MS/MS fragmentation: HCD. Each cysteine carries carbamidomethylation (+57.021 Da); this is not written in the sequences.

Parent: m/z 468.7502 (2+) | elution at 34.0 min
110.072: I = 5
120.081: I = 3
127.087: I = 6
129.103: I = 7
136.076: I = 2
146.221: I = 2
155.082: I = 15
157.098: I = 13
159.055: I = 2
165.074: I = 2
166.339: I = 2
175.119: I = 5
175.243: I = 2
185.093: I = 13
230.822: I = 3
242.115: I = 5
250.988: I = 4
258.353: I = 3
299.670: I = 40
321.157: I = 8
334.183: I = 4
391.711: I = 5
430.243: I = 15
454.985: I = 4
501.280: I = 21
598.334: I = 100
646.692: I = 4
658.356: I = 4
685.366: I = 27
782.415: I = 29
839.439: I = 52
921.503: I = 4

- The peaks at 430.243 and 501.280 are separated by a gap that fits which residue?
  Measured gap 71.037 versus residue mass 71.037: a match to alanine (A).

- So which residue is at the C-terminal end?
  Arginine (R)

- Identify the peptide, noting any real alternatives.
  * PGPSPAGPTR - 99%

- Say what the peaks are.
  a2 127.087
b2 155.082
PS-CO internal 157.098
y1 175.119
PS internal 185.093
GPS internal 242.115
y6^2+ 299.670
b4-H2O 321.157
y7-H2O^2+ 334.183
y8^2+ 391.711
y4 430.243
y5 501.280
y6 598.334
y7 685.366
y8 782.415
y9 839.439

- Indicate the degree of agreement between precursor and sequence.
  theoretical_mz=468.7485; error=+3.6 ppm.

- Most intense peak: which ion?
  m/z: 598.334 | Ion: y6 | Description: the last 6 residues (PAGPTR), charge 1+

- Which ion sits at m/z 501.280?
  m/z 501.280 is assigned as y5, that is, the last 5 residues (AGPTR), charge 1+.